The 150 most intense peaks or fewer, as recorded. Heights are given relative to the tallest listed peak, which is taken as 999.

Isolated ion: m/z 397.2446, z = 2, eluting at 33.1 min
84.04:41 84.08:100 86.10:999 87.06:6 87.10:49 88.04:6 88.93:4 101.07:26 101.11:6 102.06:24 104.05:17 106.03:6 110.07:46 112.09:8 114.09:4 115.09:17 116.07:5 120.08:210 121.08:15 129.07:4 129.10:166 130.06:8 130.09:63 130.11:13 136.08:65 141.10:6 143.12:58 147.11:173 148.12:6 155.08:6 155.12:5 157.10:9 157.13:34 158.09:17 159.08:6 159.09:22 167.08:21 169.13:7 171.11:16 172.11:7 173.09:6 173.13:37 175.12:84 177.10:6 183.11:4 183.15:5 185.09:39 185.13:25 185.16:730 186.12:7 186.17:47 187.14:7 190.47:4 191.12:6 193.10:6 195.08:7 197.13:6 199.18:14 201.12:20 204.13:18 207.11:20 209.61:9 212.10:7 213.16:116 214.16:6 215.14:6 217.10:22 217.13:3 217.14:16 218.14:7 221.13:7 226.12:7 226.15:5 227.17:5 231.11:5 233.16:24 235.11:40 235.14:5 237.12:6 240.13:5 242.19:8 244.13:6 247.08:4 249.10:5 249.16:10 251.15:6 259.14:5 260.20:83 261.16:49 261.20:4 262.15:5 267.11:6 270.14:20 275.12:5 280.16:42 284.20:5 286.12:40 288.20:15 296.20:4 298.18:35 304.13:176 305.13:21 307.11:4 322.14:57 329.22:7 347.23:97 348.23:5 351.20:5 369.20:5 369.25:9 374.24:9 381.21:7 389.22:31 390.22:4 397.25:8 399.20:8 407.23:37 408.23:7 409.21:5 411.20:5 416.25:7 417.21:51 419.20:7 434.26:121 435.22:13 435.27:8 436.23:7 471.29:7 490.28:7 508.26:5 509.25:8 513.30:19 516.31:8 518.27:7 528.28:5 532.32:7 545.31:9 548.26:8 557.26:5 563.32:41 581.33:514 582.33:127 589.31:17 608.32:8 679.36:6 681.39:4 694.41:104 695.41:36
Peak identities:
- 147.11: y1 +K
- 260.20: y2 +I
- 347.23: y3 +S
- 434.26: y4 +S
- 581.33: y5 +F
- 694.41: y6 +I
- 213.16: b2 +VI
- 129.10: y1-H2O
- 130.09: y1-NH3
- 242.19: y2-H2O
- 329.22: y3-H2O
- 416.25: y4-H2O
- 563.32: y5-H2O
- 185.16: a2
- 173.13: int(SI-CO)
- 183.11: int(SI-H2O)
- 201.12: int(SI)
- 207.11: int(FS-CO)
- 217.10: int(FS-H2O)
- 233.16: int(IF-CO)
- 235.11: int(FS)
- 261.16: int(IF)
- 304.13: int(FSS-H2O)
- 322.14: int(FSS)
- 84.08: imm K-NH3
- 86.10: imm L/I
- 101.11: imm K
- 120.08: imm F
- 87.10: imm L/I M+1
- 121.08: imm F M+1
- 130.11: y1-H2O M+1
- 148.12: y1 M+1
- 186.17: a2 M+1
- 214.16: b2 M+1
- 261.20: y2 M+1
- 305.13: int(FSS-H2O) M+1
- 348.23: y3 M+1
- 582.33: y5 M+1
- 695.41: y6 M+1
Match: VIFSSIK, probability 99%
Modified residues: none
Molecular formula: C38H64N8O10
Error: +0.1 ppm
Cleavages seen: 6 of 6
Taxon: Phaeodactylum tricornutum
Neutral mass: 792.475 Da
Order not fixed by the main ion series: none

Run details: Material from Phaeodactylum tricornutum was analysed. Experimental condition: material: cells. The enzyme used for digestion was trypsin. Which instrument? Q Exactive Plus.